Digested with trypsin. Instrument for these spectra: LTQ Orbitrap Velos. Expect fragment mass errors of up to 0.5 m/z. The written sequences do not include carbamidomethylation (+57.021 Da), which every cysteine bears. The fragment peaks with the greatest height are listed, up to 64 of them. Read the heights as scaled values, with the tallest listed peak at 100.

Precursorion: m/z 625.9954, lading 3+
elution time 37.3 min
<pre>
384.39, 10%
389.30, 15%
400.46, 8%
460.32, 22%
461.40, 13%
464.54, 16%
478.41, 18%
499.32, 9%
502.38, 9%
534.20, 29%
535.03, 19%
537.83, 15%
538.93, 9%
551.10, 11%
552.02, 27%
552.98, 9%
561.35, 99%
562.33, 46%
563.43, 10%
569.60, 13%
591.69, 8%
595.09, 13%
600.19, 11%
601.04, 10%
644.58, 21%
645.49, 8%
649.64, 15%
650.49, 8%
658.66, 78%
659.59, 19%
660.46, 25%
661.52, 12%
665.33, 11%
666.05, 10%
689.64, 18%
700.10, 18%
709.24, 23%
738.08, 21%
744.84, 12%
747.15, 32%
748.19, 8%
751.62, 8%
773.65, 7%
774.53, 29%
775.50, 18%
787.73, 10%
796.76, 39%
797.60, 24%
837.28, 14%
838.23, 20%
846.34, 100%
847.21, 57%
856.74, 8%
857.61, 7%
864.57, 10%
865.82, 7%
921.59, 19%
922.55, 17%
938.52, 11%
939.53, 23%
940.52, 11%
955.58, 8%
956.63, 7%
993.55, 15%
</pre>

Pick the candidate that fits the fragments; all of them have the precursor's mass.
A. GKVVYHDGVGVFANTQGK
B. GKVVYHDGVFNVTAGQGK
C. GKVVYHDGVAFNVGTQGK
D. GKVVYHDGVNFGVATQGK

Answer B: GKVVYHDGVFNVTAGQGK. How many b and y ions match? 15 for A, 23 for B, 15 for C and 16 for D.

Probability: 99%
Fragment annotation: {"y4": 389.30, "y5": 460.32, "y6": 561.35, "y7": 660.46, "y8": 774.53, "y9": 921.59, "y13 2+": 665.33, "y14 2+": 747.15, "y15 2+": 796.76, "y16 2+": 846.34, "b4": 384.39, "b9": 955.58, "b9 2+": 478.41, "b10 2+": 552.02, "b12 2+": 658.66, "b16 2+ or y16-H2O 2+": 837.28, "y6 13C": 562.33, "y7 13C": 661.52, "y8 13C": 775.50}